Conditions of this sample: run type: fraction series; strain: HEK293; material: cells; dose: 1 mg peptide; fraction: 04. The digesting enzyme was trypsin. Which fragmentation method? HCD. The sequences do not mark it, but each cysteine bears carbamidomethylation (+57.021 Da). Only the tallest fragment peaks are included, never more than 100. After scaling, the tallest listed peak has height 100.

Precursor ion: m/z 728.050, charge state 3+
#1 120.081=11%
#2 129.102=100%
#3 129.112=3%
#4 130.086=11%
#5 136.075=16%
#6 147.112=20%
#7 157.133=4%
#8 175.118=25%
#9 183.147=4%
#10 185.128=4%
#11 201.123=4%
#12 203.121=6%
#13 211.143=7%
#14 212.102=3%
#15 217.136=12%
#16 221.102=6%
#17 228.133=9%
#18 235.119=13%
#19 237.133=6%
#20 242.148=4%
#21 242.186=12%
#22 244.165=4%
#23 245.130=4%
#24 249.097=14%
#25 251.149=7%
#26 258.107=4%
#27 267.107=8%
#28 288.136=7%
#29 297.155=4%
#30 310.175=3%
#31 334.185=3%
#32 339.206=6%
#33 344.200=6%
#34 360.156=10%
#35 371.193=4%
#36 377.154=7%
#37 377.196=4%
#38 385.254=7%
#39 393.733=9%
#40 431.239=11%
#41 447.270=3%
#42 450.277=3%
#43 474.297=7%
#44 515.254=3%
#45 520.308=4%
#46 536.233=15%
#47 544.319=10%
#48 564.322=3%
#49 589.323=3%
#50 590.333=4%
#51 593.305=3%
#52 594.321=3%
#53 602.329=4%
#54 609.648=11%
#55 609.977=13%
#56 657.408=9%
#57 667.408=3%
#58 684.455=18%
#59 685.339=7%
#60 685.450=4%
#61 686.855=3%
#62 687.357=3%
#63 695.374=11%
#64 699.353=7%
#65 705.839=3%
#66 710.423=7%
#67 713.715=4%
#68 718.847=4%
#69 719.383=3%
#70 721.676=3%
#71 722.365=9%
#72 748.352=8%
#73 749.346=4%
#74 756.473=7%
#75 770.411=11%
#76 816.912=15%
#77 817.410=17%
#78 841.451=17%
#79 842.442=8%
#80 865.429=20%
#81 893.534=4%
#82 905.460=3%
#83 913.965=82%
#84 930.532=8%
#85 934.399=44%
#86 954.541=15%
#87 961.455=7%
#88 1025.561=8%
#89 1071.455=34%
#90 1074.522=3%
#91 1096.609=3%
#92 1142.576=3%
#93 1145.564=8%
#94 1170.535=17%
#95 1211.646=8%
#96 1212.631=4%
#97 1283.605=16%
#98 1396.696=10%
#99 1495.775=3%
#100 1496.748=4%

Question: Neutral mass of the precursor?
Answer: 2181.128 Da, from (m/z − 1.00728) × 3.

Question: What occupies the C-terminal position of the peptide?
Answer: R, that is, arginine.

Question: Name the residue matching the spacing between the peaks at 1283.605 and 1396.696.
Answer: The gap equals 113.091 and corresponds to leucine or isoleucine (L/I), which has a residue mass of 113.084.

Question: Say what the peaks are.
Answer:
129.11	imm(R)
175.12	y1
228.13	b2
334.19	int. PHV
339.21	b3-17
344.20	b6^2+
377.20	y3
393.73	b7^2+
431.24	int. PPHV
447.27	int. PHVI
450.28	b8^2+
536.23	y9^2+
544.32	int. PPHVI
609.65	y16^3+
609.98	y16^3+ M+1
657.41	int. PPHVIL
748.35	y6
816.91	y14^2+
817.41	y14^2+ M+1
865.43	y15^2+
905.46	y16-17^2+
913.97	y16^2+
934.40	y8
1025.56	y18-18^2+
1071.46	y9
1170.54	y10
1283.61	y11
1396.70	y12
1495.78	y13

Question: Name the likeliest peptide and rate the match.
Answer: [Carbamyl]-ALKPPHVILVHGEQNEMAR (90%)